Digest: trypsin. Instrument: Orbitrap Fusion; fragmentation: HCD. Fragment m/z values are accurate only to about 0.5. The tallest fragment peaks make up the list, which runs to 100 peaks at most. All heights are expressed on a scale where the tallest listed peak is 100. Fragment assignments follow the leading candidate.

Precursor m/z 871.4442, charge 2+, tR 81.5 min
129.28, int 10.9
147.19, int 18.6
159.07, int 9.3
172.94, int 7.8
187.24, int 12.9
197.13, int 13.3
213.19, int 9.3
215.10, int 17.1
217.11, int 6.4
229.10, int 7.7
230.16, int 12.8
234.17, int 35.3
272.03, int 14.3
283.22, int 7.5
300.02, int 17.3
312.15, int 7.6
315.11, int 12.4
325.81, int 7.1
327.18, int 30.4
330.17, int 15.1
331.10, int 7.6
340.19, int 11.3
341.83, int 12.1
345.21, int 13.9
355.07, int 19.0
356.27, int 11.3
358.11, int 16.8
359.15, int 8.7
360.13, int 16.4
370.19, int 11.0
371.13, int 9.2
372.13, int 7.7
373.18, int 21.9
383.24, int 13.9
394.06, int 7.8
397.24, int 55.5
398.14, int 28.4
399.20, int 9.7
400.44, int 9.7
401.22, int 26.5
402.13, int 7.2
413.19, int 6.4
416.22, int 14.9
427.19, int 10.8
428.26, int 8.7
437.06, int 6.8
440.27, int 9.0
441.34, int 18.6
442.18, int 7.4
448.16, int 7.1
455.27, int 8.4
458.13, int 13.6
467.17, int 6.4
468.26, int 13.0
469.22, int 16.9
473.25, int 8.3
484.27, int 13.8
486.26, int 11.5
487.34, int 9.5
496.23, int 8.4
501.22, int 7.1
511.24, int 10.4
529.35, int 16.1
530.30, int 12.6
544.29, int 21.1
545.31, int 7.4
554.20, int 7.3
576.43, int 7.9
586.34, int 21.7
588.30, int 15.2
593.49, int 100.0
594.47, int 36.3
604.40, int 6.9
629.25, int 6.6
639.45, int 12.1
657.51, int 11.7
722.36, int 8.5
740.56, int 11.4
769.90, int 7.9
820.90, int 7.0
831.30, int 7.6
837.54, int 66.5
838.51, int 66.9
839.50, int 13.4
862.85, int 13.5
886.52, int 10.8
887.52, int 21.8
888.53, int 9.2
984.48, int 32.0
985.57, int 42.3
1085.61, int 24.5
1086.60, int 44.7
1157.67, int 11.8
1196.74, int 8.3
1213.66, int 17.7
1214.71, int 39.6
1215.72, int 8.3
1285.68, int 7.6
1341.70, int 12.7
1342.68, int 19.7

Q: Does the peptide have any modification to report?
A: No, none.

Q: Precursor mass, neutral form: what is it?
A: The neutral mass is 1740.874 Da, from (m/z − 1.00728) × 2.

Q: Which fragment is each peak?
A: 147.19 is y_1, 234.17 is y_2, 397.24 is y_3, 496.23 is y_4, 593.49 is y_5, 740.56 is y_6, 837.54 is y_7, 984.48 is y_8, 1085.61 is y_9, 1213.66 is y_11, 1341.70 is y_13, 187.24 is b_2, 401.22 is b_4, 458.13 is b_5, 529.35 is b_6, 586.34 is b_7, 217.11 is y_2-NH3, 576.43 is y_5-NH3, 283.22 is b_3-NH3, 383.24 is b_4-H2O, 440.27 is b_5-H2O, 511.24 is b_6-H2O, 887.52 is b_10-H2O, 159.07 is a_2, 373.18 is a_4, 501.22 is a_6, 722.36 is y_6-H2O or y_14 2+, 402.13 is b_4 isotope, 594.47 is y_5 isotope, 888.53 is b_10-H2O isotope

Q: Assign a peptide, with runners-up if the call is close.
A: ADITGAGATFPFPVYSK
Confidence in the match: 99%

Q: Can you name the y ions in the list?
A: y1, y2, y3, y4, y5, y6, y7, y8, y9, y11 and y13.

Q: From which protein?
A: Phosphate-binding protein PstS (pstS, A0A2N9AIF1), residues 26 to 42; the same sequence is also encoded elsewhere (other genes: 1).

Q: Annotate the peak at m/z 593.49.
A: The peak at m/z 593.49 is y_5: the last 5 residues (PVYSK), charge 1+.